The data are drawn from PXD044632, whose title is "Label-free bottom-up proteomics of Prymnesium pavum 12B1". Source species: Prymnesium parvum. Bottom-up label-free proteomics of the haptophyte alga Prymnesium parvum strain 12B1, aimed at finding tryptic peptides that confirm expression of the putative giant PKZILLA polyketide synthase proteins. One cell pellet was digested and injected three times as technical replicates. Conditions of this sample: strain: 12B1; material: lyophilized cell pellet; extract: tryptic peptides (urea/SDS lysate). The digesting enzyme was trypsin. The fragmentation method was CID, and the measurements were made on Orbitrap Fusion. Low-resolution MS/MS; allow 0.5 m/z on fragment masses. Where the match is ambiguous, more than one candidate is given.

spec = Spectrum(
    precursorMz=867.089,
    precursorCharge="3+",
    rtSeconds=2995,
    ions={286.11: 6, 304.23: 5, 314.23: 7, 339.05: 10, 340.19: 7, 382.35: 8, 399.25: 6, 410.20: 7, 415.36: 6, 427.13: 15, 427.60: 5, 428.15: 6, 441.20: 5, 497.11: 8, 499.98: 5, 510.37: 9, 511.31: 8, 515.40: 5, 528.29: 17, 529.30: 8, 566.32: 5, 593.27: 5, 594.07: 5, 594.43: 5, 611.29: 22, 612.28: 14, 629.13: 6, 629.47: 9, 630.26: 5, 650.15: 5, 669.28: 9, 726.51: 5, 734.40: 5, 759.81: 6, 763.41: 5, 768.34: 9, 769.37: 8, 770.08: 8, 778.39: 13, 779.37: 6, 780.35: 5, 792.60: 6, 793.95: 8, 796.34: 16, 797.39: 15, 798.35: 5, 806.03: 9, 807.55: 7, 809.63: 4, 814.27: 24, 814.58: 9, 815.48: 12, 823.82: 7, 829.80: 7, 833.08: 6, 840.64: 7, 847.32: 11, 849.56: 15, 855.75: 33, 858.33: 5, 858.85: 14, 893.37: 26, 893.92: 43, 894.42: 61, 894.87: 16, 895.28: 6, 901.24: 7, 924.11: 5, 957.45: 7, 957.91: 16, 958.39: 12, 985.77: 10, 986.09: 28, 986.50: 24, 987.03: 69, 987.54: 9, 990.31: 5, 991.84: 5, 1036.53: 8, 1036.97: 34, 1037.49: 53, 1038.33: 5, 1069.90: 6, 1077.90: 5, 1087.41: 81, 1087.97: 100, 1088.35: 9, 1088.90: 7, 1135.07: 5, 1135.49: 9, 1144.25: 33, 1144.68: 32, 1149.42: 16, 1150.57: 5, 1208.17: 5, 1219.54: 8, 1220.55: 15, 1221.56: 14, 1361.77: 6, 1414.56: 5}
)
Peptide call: GGAQLTTGQPAVSTGSTAEAEGERPAR
Assignment confidence: good, 90%
Elemental formula: C105H175N35O42
Calculated mass: 2598.2634 Da
Share of listed intensity explained: 30%
Cleavages seen: 7 of 26
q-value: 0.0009
Protein: Uncharacterized protein (AB1Y20_002960, A0AB34JBU8)
Organism: Prymnesium parvum
Measured neutral mass: 2598.245 Da
Annotated peaks: 314.23 [b4], 410.20 [b5-NH3], 427.13 [b5], 528.29 [b6], 529.30 [b6 isotope], 611.29 [b7-H2O or y5-NH3], 629.47 [b7], 669.28 [b8-NH3], 759.81 [y15^2+], 796.34 [b9-H2O or y7-H2O], 814.27 [y7 or b9], 893.92 [y18^2+ or b20^2+], 894.42 [b10-NH3], 957.45 [y19^2+], 958.39 [b21^2+], 986.09 [y20^2+], 1036.97 [y21^2+], 1087.41 [y22^2+]